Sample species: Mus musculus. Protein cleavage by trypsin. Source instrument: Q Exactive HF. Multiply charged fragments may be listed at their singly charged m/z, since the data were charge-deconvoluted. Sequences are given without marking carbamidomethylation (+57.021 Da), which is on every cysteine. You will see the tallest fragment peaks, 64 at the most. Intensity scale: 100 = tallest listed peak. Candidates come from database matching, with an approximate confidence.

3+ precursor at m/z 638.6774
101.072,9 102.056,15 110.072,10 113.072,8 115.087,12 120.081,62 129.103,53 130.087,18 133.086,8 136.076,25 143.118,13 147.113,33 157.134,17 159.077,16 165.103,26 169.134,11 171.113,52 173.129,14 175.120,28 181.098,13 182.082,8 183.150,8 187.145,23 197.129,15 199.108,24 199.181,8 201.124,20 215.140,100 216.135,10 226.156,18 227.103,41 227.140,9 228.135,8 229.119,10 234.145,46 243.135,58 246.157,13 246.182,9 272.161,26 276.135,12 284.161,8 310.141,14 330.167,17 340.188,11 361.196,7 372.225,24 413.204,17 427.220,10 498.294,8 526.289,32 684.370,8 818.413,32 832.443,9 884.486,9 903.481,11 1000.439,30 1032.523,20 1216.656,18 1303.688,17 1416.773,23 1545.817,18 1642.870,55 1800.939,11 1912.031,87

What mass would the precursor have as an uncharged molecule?
Using (m/z − 1.00728) × 3, the mass is 1913.010 Da.

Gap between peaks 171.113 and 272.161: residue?
Measured gap 101.048 versus residue mass 101.048: a match to threonine (T).

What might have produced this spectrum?
LGTPELSPTERKELESK
Match probability: 99%

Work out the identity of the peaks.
{"147.113": "y1", "234.145": "y2", "1216.656": "y10", "1303.688": "y11", "1416.773": "y12", "1545.817": "y13", "1642.870": "y14", "1800.939": "y16", "171.113": "b2", "272.161": "b3", "129.103": "y1-H2O", "130.087": "y1-NH3", "216.135": "y2-H2O", "143.118": "a2", "330.167": "internal-ELS", "340.188": "internal-PEL", "427.220": "internal-PELS", "102.056": "E immonium"}

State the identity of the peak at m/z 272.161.
m/z 272.161 is assigned as b3, that is, the first 3 residues (LGT), charge 1+.

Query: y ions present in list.
y1, y2, y10, y11, y12, y13, y14 and y16.